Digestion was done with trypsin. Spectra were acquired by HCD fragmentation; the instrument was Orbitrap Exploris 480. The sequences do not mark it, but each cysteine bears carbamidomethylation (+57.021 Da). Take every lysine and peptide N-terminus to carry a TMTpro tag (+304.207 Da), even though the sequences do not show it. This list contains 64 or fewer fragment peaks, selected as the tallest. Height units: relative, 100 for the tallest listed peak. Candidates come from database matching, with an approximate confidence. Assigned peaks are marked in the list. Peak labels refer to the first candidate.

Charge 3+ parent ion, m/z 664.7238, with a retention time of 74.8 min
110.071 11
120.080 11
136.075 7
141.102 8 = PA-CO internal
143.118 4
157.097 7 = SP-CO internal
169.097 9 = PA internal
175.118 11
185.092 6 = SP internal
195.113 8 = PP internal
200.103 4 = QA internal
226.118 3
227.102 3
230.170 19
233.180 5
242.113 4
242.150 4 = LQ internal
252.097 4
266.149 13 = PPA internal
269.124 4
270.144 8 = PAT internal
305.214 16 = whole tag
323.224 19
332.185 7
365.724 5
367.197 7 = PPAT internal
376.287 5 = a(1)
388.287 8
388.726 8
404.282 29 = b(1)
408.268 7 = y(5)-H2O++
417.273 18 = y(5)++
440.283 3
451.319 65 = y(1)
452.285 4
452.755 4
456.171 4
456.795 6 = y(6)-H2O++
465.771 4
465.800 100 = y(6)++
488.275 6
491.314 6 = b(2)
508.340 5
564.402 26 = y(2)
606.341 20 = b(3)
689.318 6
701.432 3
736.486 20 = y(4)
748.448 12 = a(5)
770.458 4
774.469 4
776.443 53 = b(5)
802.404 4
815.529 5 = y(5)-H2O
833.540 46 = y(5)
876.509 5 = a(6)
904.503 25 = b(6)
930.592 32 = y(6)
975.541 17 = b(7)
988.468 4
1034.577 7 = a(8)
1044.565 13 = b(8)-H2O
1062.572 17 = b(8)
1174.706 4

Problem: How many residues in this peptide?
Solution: Length: 14 residues.

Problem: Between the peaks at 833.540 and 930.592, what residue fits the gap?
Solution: The step is 97.052; proline (P) has residue mass 97.053 and matches it.

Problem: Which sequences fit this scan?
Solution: VSDGLQASPPATLK (firm, 99%)

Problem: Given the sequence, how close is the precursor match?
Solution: By calculation the m/z is 664.7256, which means an error of -2.6 ppm.

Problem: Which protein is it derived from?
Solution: Chondroitin sulfate proteoglycan 4 (CSPG4, Q6UVK1), residues 642 to 655.

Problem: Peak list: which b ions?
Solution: b1, b2, b3, b5, b6, b7 and b8.

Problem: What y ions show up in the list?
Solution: y1, y2, y4, y5 and y6.